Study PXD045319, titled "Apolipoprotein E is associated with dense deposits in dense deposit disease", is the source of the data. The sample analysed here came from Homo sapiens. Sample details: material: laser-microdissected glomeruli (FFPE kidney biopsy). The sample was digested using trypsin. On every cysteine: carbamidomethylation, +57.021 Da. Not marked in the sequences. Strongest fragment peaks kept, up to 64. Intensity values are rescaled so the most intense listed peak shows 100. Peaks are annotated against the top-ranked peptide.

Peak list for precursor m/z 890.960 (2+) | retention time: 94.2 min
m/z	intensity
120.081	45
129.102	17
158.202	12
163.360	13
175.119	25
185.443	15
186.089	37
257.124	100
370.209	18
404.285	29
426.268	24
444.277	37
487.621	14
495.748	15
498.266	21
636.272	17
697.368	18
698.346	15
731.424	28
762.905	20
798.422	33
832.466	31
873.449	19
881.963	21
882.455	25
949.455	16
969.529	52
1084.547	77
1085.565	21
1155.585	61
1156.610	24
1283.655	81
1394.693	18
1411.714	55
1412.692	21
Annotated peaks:
m/z 175.12: y(1) +R
m/z 731.42: y(6)
m/z 832.47: y(7) +T
m/z 969.53: y(8) +H
m/z 1084.55: y(9) +D
m/z 1155.59: y(10) +A
m/z 1283.66: y(11) +Q
m/z 1411.71: y(12) +Q
m/z 762.91: y(13)²⁺ +L
m/z 798.42: y(14)²⁺ +A
m/z 186.09: b(2) +GQ
m/z 257.12: b(3) +A
m/z 370.21: b(4) +L
m/z 498.27: b(5) +Q
m/z 697.37: b(7) +QA
m/z 949.46: b(9) +DH
m/z 1394.69: y(12)-NH3
m/z 881.96: precursor-H2O²⁺
m/z 882.46: precursor-NH3²⁺
Ranking:
#1 GQALQQADHTWATVVR (99%)
Monoisotopic mass: 1779.9016 Da | Matched intensity: 69% | Bonds covered: 10 of 15 | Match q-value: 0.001 | Protein match: Laminin subunit alpha-5 (LAMA5, O15230) | Protein positions: 2540-2555 | Organism: Homo sapiens | Order not shown by the fragments: G1-Q2, W11-V15